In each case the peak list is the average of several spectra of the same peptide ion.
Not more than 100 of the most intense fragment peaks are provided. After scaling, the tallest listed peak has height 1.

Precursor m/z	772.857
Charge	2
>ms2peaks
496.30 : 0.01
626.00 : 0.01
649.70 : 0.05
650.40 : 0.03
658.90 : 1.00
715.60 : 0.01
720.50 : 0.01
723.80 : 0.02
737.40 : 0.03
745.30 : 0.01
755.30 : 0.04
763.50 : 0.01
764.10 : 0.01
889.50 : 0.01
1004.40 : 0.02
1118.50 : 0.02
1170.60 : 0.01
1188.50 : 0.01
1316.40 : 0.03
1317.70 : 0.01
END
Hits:
* DIPTNDEDSSNPLK (confidence 90%)
Mods: none | Molecular formula: C63H101N17O28 | Matched intensity: 81% | Source protein: Calcium-transporting ATPase 2 (pmc1, Q9HDW7) | Position in protein: 752-765 | Organism: Schizosaccharomyces pombe
Ion assignments:
649.70: y12-H2O 2+
658.90: y12 2+
1188.50: b11
1316.40: y12

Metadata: Source organism: Schizosaccharomyces pombe. The data were collected using CID fragmentation. Fragment masses are of low resolution, good to about 0.5 m/z.